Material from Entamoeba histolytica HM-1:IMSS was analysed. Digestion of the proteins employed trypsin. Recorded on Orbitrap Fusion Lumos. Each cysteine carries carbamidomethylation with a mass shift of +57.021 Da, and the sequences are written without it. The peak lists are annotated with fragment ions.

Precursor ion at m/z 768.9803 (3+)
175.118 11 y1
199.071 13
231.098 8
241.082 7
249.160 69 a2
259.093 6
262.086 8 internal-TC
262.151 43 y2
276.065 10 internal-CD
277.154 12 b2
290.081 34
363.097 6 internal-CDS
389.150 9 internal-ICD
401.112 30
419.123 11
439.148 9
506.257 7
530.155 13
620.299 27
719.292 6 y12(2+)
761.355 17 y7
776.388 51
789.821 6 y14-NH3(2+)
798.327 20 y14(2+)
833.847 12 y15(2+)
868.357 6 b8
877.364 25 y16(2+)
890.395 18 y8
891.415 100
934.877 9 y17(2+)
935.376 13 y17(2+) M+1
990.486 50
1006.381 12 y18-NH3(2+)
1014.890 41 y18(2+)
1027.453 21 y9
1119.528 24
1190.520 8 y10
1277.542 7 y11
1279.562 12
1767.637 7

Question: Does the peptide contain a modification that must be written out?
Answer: No, nothing to report.

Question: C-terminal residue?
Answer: R (arginine).

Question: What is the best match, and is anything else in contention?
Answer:
1) YICDSAGTCSYHEGQQADSR, near certain, 99%

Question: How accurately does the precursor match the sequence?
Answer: The m/z calculates to 768.9797, so the error is +0.8 ppm.

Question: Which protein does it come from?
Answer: acid phosphatase (EHI_103800, C4LVM2), residues 34 to 53 (other genes whose proteins hold it: 1).